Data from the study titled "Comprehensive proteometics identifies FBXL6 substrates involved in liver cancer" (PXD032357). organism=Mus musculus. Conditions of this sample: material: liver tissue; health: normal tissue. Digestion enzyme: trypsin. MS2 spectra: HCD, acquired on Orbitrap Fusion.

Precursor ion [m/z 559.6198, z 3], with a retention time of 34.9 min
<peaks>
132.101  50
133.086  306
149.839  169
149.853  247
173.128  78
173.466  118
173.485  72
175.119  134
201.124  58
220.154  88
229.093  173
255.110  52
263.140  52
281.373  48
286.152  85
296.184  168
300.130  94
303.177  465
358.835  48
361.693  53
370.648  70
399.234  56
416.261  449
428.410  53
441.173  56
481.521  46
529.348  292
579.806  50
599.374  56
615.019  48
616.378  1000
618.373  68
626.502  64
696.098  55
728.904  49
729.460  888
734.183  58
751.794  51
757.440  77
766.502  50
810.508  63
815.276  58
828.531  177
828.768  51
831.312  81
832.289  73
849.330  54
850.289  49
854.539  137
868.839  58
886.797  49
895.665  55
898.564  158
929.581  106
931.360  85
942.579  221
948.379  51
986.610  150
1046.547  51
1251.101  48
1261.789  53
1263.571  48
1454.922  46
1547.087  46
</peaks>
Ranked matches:
1. GGNASNSC(+57.02)TVLSLLGAR: 99%
Elemental formula: C67H117N23O25S
Mass error: +3.8 ppm
Explained intensity: 54%
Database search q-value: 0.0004
Source protein: Ketohexokinase (Khk, P97328)
Taxon: Mus musculus
Order not shown by the fragments: G1-N3, S5-C8, G15-A16
Ions assigned: 616.378 is y6, 729.460 is y7, 303.177 is y3, 416.261 is y4, 529.348 is y5, 828.531 is y8, 229.093 is b3, 175.119 is y1, 929.581 is y9, 300.130 is b4, 286.152 is y3-NH3, 931.360 is b10-NH3, 831.312 is b9-H2O, 173.128 is internal-TV-CO, 832.289 is b9-NH3, 201.124 is internal-TV, 399.234 is y4-NH3, 948.379 is b10